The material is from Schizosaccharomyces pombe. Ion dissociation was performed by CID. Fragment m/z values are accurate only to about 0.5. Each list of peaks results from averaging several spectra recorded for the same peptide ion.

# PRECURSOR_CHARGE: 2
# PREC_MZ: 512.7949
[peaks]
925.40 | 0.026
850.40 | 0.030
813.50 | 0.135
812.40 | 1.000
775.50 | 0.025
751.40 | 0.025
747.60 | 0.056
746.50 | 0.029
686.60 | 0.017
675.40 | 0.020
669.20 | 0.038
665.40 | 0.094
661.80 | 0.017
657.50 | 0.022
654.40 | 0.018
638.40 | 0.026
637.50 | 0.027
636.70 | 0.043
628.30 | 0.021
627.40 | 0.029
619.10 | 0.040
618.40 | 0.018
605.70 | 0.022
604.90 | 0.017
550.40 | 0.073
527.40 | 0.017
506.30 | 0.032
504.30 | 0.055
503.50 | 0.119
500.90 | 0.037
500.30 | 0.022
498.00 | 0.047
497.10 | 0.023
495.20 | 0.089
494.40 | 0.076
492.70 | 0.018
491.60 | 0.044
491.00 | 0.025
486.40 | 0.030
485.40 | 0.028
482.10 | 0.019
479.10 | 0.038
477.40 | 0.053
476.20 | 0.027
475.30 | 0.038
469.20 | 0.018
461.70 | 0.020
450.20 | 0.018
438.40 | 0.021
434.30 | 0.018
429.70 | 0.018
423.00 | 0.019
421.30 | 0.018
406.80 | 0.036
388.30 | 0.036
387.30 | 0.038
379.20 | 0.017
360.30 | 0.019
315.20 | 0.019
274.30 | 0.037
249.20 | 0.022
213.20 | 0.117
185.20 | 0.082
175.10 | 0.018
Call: VLFDYLVR
Estimated confidence: almost certain, 99%
Modified residues: none; Formula: C50H77N11O12; Theoretical neutral mass: 1023.5753 Da; Matched intensity: 55%; Protein match: Kinetochore protein ndc80 (ndc80, Q10198); Species: Schizosaccharomyces pombe; Order not shown by the fragments: V1-L2, V7-R8
What each peak is: 274.30 [y2]; 387.30 [y3]; 550.40 [y4]; 665.40 [y5]; 812.40 [y6]; 406.80 [y6 2+]; 213.20 [b2]; 475.30 [b4]; 638.40 [b5]; 751.40 [b6]; 185.20 [a2]; 503.50 [precursor-H2O 2+]; 813.50 [y6 isotope]